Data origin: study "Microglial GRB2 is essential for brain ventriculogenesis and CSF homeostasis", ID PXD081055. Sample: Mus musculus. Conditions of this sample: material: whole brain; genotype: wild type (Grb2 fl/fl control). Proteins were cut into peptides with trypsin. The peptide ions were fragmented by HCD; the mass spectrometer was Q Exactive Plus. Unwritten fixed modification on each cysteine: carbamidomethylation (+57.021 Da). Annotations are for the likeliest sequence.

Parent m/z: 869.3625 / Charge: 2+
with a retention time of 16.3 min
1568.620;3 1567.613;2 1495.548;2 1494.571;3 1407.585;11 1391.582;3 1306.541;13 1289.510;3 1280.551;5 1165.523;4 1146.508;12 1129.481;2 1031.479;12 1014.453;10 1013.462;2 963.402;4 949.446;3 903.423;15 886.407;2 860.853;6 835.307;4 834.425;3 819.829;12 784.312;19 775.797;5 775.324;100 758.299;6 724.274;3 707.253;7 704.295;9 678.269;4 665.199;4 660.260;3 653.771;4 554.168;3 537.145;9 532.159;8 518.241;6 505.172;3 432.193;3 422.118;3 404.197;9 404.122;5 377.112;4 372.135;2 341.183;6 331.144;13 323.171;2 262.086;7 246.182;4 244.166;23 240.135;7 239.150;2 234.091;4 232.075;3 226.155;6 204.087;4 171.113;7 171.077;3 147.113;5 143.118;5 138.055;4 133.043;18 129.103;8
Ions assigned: y1-H2O at 129.103, immonium C(cam) at 133.043, a2 at 143.118, y1 at 147.113, b2 at 171.113, y2-H2O at 226.155, int. AC at 232.075, int. CT-CO at 234.091, y2 at 244.166, int. CT at 262.086, b3 at 331.144, int. PCN at 372.135, int. TCD at 377.112, int. CDQ at 404.122, y3 at 404.197, int. CTC at 422.118, b4 at 432.193, int. TCDQ at 505.172, y4 at 518.241, int. CTCD at 537.145, y10++ at 653.771, y5 at 678.269, y11++ at 704.295, b6 at 707.253, y6-NH3 at 758.299, y6 at 775.324, y12-NH3++ at 775.797, y12++ at 784.312, y13++ at 819.829, b7 at 835.307, precursor-NH3++ at 860.853, y7 at 903.423, b8 at 963.402, y8-NH3 at 1014.453, y8 at 1031.479, y9-NH3 at 1129.481, y9 at 1146.508, y10-NH3 at 1289.510, y10 at 1306.541, y11 at 1407.585, b12 at 1494.571, y12 at 1567.613, y12 iso1 at 1568.620
Candidate peptides:
  VACTCDQKPCNCPK 99%
Mods: only the fixed ones
Calculated monoisotopic mass: 1736.7103 Da
Mass error: +0.1 ppm
Explained intensity: 84%
Bond coverage: 13 of 13
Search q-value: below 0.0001
Protein match: Glutamate decarboxylase 2 (Gad2, P48320)
Position in protein: 71-84
Organism: Mus musculus
Precursor neutral mass: 1736.710 Da
Residues the ladder does not order: none